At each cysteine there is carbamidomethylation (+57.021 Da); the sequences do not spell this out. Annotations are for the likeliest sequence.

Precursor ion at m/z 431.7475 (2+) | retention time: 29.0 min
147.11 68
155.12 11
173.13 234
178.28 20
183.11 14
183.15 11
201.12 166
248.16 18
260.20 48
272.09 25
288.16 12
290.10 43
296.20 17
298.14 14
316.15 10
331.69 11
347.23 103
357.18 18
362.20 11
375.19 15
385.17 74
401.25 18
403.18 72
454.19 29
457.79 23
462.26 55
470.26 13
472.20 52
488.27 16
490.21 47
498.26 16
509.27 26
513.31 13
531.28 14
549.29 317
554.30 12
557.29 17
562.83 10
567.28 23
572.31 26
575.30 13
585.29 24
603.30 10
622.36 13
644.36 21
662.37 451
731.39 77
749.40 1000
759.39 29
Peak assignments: 147.11 [y1] | 173.13 [a2] | 183.11 [b2-H2O] | 201.12 [b2] | 260.20 [y2] | 272.09 [internal-SDS-H2O] | 288.16 [internal-SIS] | 290.10 [internal-SDS] | 296.20 [b3-H2O] | 298.14 [internal-ISD-H2O] | 316.15 [internal-ISD] | 331.69 [y6++] | 347.23 [y3] | 403.18 [internal-SISD] | 462.26 [y4] | 498.26 [b5-H2O] | 531.28 [y5-H2O] | 549.29 [y5] | 575.30 [a6] | 585.29 [b6-H2O] | 603.30 [b6] | 644.36 [y6-H2O] | 662.37 [y6] | 731.39 [y7-H2O] | 749.40 [y7]
Interpretation: ISISDSIK
Assignment confidence: very strong
Chemical formula: C37H67N9O14 | Precursor mass error: -0.3 ppm | Cleavages seen: 7 of 7 | Species: Homo sapiens | Residues the ladder does not order: none

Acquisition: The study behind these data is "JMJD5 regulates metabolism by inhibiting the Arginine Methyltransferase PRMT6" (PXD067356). The study's record names Homo sapiens and Mus musculus. Recorded for this sample: genotype: JMJD5 catalytically dead mutant. The proteins were cleaved with trypsin. Fragmentation was carried out by HCD, with Orbitrap Fusion Lumos as the instrument.